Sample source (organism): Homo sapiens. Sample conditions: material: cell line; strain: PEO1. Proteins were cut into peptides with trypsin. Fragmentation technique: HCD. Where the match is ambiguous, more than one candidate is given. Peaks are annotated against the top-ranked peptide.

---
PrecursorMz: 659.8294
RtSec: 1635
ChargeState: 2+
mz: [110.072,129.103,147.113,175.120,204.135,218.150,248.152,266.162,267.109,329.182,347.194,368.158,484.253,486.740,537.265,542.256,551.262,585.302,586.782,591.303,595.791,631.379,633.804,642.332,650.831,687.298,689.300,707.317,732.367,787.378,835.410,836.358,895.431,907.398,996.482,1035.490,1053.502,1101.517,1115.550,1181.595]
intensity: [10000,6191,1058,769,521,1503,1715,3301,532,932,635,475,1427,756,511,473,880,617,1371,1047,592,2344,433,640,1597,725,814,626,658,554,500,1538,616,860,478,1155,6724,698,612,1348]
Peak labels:
147.113: y1 +K
218.150: y2 +A
347.194: y3 +E
484.253: y4 +H
585.302: y5 +T
732.367: y6 +F
895.431: y7 +Y
996.482: y8 +T
1053.502: y9 +G
1181.595: y10 +K
591.303: y10++
266.162: b2 +HK
835.410: b7
486.740: b8++ +H
1101.517: b9 +E
551.262: b9++
586.782: b10++ +A
129.103: y1-H2O
329.182: y3-H2O
1035.490: y9-H2O
248.152: b2-H2O
542.256: b9-H2O++
650.831: precursor-H2O++
267.109: int(HE)
368.158: int(THE)
110.072: imm. H
Best hit: HKGTYFTHEAK (prob. 0.99)
Elemental formula: C60H87N17O17
Calculated mass: 1317.6466 Da
Precursor error: -1.8 ppm
Share of listed intensity explained: 80%
Backbone bonds with an ion: 10 of 10
Source protein: Cell adhesion molecule 1 (CADM1, Q9BY67)
Precursor neutral mass: 1317.644 Da
Stretches of unproven order: none